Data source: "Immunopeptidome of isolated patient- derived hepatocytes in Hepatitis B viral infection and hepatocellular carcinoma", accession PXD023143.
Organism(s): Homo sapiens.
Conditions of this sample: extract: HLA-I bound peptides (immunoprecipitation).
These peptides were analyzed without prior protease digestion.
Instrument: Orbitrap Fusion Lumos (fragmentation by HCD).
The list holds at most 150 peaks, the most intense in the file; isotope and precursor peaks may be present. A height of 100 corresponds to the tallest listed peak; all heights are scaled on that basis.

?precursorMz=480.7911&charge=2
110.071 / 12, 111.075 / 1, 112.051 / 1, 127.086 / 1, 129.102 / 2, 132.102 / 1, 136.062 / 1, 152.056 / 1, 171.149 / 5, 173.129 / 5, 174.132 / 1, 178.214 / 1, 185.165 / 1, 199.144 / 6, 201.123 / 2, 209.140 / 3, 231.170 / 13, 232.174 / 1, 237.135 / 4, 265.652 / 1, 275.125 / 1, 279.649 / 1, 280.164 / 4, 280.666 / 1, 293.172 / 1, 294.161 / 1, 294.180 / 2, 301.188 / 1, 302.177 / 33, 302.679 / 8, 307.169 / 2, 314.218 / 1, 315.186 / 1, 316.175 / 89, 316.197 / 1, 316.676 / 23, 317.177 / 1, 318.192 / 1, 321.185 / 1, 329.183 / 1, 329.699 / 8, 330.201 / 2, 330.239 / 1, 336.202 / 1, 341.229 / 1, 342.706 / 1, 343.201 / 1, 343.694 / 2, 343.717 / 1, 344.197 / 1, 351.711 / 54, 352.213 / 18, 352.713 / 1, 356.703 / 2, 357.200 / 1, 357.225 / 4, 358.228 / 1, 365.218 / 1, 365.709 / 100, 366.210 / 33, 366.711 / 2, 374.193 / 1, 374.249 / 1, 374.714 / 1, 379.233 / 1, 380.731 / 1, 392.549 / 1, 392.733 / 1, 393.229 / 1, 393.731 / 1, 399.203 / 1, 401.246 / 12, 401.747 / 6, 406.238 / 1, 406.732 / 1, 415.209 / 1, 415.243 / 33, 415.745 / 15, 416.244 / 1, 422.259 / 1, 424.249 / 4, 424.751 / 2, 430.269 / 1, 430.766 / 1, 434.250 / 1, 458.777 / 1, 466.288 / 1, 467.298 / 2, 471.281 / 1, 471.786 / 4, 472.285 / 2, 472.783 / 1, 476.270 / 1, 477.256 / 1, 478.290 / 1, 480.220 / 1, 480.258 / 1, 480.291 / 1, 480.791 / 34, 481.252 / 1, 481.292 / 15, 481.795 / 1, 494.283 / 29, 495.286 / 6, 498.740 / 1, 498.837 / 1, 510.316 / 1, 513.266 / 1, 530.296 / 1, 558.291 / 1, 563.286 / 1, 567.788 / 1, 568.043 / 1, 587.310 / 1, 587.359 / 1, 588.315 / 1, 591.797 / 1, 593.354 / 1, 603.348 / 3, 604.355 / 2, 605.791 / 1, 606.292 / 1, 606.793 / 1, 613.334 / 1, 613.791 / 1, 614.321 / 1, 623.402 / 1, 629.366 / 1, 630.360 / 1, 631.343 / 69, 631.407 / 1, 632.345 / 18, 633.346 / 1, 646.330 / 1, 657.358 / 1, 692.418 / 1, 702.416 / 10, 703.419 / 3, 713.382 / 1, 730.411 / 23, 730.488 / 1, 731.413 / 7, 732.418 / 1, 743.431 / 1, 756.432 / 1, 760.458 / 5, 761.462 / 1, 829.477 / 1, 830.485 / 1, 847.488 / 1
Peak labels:
132.102 → y1 +L
231.170 → y2 +V
330.239 → y3 +V
467.298 → y4 +H
760.458 → y6 +RH
380.731 → y6²⁺
430.269 → y7²⁺ +V
201.123 → b2 +TV
357.225 → b3 +R
494.283 → b4 +H
631.343 → b5 +H
316.175 → b5²⁺
730.411 → b6 +V
365.709 → b6²⁺
829.477 → b7 +V
415.243 → b7²⁺
743.431 → y6-NH3
476.270 → b4-H2O
477.256 → b4-NH3
613.334 → b5-H2O
614.321 → b5-NH3
307.169 → b5-H2O²⁺
713.382 → b6-NH3
356.703 → b6-H2O²⁺
357.200 → b6-NH3²⁺
406.238 → b7-H2O²⁺
406.732 → b7-NH3²⁺
173.129 → a2
466.288 → a4
603.348 → a5
702.416 → a6
471.786 → p-H2O²⁺
480.791 → p²⁺
171.149 → internal VV-CO
199.144 → internal VV
209.140 → internal HV-CO
237.135 → internal HV
275.125 → internal HH
336.202 → internal HVV
374.193 → internal HHV
530.296 → internal VRHH
110.071 → Imm-H
111.075 → Imm-H isotope
174.132 → a2 isotope
232.174 → y2 isotope
316.676 → b5²⁺ isotope
317.177 → b5²⁺ 2nd isotope
358.228 → b3 isotope
366.210 → b6²⁺ isotope
366.711 → b6²⁺ 2nd isotope
415.745 → b7²⁺ isotope
416.244 → b7²⁺ 2nd isotope
472.285 → p-H2O²⁺ isotope
472.783 → p-H2O²⁺ 2nd isotope
481.292 → p²⁺ isotope
481.795 → p²⁺ 2nd isotope
495.286 → b4 isotope
604.355 → a5 isotope
632.345 → b5 isotope
633.346 → b5 2nd isotope
703.419 → a6 isotope
731.413 → b6 isotope
732.418 → b6 2nd isotope
761.462 → y6 isotope
830.485 → b7 isotope
Likeliest peptide: TVRHHVVL
Reliability: near certain, 99%
Could also be: none in contention
Formula: C43H73N15O10
Mass error: +1.2 ppm
Share of listed intensity explained: 75%
Bond coverage: 7 of 7
Observed mass: 959.568 Da